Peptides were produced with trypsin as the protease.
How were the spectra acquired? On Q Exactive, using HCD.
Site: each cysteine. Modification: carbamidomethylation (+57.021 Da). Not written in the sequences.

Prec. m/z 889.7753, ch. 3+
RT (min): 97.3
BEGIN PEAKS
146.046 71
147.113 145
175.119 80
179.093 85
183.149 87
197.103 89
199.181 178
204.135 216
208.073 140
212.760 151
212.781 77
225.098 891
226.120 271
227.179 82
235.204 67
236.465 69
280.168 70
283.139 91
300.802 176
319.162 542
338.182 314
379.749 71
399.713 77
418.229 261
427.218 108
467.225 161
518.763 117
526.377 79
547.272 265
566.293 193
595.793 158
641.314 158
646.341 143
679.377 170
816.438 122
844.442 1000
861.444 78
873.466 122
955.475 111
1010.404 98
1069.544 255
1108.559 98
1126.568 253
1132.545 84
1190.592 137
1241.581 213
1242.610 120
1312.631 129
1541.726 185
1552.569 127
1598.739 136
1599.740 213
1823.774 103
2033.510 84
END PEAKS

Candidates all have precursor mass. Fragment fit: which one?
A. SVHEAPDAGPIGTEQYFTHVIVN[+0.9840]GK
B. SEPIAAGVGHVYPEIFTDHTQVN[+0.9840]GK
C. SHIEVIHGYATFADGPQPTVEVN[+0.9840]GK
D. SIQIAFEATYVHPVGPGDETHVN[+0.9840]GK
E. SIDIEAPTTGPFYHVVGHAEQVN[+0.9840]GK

Chosen: C (SHIEVIHGYATFADGPQPTVEVN[+0.9840]GK). For the b and y ions, the match counts are 4 for A, 5 for B, 19 for C, 4 for D and 4 for E.

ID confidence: 0.99
Assignments: 147.113 = y_1, 197.103 = a_2, 204.135 = y_2, 225.098 = b_2, 226.120 = int PQ, 283.139 = int GPQ, 319.162 = y_3, 338.182 = b_3, 399.713 = b_7-H2O++, 418.229 = y_4, 427.218 = int PTVE, 467.225 = b_4, 518.763 = b_9++, 547.272 = y_5, 566.293 = b_5, 641.314 = int PTVEVN[+0.9840], 646.341 = y_6, 679.377 = b_6, 816.438 = b_7, 844.442 = y_8, 873.466 = b_8, 955.475 = y_9-NH3, 1069.544 = y_10, 1108.559 = y_11-H2O, 1126.568 = y_11, 1190.592 = b_11-H2O, 1312.631 = y_13, 1541.726 = b_14